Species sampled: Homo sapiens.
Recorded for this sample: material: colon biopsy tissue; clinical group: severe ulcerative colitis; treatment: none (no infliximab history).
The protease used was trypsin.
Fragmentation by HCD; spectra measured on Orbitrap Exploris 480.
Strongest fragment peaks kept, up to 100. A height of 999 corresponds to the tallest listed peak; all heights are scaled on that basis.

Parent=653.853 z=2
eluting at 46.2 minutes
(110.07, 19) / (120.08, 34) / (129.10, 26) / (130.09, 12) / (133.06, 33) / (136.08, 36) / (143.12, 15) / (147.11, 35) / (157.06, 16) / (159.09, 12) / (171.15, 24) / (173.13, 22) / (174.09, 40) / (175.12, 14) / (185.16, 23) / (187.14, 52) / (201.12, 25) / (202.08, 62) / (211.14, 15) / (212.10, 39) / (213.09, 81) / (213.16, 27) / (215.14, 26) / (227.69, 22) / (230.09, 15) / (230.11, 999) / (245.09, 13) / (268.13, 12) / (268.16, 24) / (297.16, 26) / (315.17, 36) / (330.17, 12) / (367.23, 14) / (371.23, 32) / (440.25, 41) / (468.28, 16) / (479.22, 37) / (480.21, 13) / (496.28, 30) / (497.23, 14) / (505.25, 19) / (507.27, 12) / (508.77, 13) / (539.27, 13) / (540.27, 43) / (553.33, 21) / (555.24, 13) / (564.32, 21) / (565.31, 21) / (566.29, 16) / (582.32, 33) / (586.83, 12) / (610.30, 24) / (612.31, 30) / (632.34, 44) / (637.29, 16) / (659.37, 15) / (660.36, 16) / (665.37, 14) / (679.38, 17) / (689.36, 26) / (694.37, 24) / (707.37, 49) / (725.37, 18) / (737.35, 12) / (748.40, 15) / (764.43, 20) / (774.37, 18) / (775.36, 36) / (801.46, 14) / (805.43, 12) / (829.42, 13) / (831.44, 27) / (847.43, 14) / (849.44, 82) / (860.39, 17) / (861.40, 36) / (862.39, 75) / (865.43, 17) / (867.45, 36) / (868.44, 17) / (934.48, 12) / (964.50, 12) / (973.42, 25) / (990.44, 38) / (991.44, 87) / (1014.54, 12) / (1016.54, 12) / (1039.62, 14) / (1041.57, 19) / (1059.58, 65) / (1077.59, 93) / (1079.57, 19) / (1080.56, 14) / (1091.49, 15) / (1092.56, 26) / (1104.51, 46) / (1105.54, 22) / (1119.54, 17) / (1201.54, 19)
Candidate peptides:
1. LVGTPNPSTPLPN [0.99]
PTMs: none | From protein: RNA-binding protein with multiple splicing (RBPMS, Q93062) | Neutral mass: 1305.691 Da | Termini: one end was not made by the enzyme | Residues the ladder does not order: L1-V2, G3-T4, S8-T9
Marked peaks: y1 (133.06) | a2 (185.16) | PL internal (211.14) | y2-H2O (212.10) | y2-NH3 (213.09) | b2 (213.16) | y2 (230.11) | b4 (371.23) | y4 (440.25) | b5 (468.28) | PSTPL internal (496.28) | PNPST internal (497.23) | b6-H2O (564.32) | b6 (582.32) | b7 (679.38) | y7-H2O (707.37) | y7 (725.37) | b8-H2O (748.40) | b9-H2O (849.44) | b9 (867.45) | b10 (964.50) | b11-H2O (1059.58) | b11 (1077.59)